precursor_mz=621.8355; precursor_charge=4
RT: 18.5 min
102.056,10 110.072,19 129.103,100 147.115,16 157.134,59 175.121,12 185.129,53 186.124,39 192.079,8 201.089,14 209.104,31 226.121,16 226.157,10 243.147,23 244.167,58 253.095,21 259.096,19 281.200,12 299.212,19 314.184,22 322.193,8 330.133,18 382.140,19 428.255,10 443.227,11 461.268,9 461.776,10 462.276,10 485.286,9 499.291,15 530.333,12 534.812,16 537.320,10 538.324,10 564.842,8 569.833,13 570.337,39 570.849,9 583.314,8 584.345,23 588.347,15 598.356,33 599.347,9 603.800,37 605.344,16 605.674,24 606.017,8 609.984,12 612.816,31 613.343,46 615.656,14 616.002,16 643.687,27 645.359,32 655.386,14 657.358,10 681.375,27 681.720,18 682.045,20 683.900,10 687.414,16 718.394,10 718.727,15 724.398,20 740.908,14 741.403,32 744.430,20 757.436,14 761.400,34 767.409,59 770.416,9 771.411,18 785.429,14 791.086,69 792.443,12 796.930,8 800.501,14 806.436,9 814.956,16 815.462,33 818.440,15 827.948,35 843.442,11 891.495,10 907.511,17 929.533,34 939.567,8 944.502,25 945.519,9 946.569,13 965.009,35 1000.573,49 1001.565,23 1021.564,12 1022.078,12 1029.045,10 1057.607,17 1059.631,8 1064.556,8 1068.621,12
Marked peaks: 147.115 y1; 244.167 y2; 655.386 y12 2+; 683.900 y13 2+; 757.436 y14 2+; 814.956 y15 2+; 907.511 y17 2+; 605.344 y17 3+; 965.009 y18 2+; 643.687 y18 3+; 1021.564 y19 2+; 681.375 y19 3+; 724.398 y20 3+; 767.409 y21 3+; 791.086 y22 3+; 185.129 b2; 129.103 y1-H2O; 226.157 y2-H2O; 806.436 y15-NH3 2+; 157.134 a2; 330.133 internal AEE; 428.255 internal LTVN; 443.227 internal NEAK; 102.056 immonium E; 605.674 y17 3+ 13C
Suggested sequence: LAEELN[Deamidated]GKDFGGRPLTVNEAKPK (confidence 0.98)
Chemical formula: C109H178N30O36; Monoisotopic mass: 2483.3020 Da; Precursor error: +4.4 ppm; Neutral mass: 2483.313 Da; Order not fixed by the main ion series: G7-K8, G12-K21

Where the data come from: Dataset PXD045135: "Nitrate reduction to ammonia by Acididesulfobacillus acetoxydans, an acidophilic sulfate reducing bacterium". This sample is of Acididesulfobacillus acetoxydans origin. Conditions of this sample: strain: DSM 29876; material: cells; medium: anoxic basal medium with glycerol and yeast extract; time: mid-exponential phase; treatment: nitrate as electron acceptor (20 mM nitrate). Protease used: trypsin. Instrument and fragmentation method: Orbitrap Exploris 480, HCD.